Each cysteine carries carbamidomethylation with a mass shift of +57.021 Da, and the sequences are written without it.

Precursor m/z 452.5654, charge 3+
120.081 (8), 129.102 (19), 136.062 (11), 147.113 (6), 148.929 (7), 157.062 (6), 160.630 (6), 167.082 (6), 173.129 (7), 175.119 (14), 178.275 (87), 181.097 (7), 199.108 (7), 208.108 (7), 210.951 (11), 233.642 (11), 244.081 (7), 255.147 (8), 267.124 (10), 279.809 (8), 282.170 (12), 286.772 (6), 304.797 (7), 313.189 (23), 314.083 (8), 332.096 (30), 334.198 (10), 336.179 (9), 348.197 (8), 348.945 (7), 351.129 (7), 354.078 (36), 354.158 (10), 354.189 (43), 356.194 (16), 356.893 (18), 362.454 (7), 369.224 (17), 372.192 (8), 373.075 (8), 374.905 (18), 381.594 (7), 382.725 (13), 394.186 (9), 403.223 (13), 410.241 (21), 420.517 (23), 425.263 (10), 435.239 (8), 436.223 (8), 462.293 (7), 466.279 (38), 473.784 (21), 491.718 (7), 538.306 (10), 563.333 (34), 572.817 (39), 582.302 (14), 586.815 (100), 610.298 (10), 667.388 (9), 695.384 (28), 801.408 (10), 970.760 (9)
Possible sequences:
#1 LS(ph)EGRGLPPPPR, 99%
Calculated monoisotopic mass: 1354.6759 Da | Mass error: -1.1 ppm | Intensity explained: 25% | Bonds covered: 6 of 11
Ion assignments:
572.817  y11-H3PO4++
466.279  y4
563.333  y5
695.384  b7-H3PO4
473.784  y9++
369.224  y3
175.119  y1
582.302  b6-H3PO4
282.170  y5++
233.642  y4++
538.306  y10++
255.147  y2-NH3
348.197  b7-H3PO4++

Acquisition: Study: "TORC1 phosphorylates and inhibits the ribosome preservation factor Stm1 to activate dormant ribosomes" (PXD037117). The study's record names Saccharomyces cerevisiae and Homo sapiens. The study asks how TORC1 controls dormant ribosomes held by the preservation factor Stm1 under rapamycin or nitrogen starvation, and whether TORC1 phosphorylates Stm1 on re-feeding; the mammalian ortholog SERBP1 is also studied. Recorded for this sample: extract: phosphopeptides (Fe(III)-IMAC enrichment). MS used: Orbitrap Fusion Lumos.